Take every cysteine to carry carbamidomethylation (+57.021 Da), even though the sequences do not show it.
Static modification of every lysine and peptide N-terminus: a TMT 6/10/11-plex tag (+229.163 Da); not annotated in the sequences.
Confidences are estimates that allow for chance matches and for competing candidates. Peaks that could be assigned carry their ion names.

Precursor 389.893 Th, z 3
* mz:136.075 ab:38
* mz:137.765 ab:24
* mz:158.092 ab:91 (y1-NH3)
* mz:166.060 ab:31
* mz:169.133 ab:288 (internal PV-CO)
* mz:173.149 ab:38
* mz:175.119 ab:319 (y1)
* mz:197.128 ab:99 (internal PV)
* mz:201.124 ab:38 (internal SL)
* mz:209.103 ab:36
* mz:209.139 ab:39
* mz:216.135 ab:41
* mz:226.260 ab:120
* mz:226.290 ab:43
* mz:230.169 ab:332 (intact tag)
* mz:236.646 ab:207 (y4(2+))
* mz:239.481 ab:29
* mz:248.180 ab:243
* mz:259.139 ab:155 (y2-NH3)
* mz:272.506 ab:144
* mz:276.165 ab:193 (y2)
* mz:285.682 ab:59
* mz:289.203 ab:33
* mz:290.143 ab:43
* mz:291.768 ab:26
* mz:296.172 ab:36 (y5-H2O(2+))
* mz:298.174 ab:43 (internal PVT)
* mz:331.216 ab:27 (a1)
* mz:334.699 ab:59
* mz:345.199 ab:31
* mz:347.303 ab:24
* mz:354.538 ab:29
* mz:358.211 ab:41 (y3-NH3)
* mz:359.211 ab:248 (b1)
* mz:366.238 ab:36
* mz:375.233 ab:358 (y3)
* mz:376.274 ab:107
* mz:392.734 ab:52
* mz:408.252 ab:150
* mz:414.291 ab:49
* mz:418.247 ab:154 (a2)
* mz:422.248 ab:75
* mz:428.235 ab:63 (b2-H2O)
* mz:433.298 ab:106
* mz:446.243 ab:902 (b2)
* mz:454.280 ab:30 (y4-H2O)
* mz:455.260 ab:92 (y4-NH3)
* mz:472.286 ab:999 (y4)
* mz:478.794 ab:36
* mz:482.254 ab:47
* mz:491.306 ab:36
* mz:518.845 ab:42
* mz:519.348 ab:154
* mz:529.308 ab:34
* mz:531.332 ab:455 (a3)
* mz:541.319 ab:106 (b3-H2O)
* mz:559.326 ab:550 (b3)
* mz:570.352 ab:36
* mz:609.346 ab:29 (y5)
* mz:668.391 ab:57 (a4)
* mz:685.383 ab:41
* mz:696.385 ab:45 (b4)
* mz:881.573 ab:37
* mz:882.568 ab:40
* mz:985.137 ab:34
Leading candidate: ESLHPVTR [0.99]
Chemical formula: C48[13C]4H87N14[15N]O15; Intensity explained: 73%; Protein match: RING finger protein 214 (RNF214, Q8ND24); Position in protein: 126-133

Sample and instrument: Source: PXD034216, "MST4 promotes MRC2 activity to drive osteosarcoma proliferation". This one is from Homo sapiens. Experimental condition: strain: SaOS-2; material: osteosarcoma cells; tmt mix: MST4 overexpression and empty vector control, three replicates each. The protease here was trypsin. Spectra from Orbitrap Fusion, fragmentation method HCD.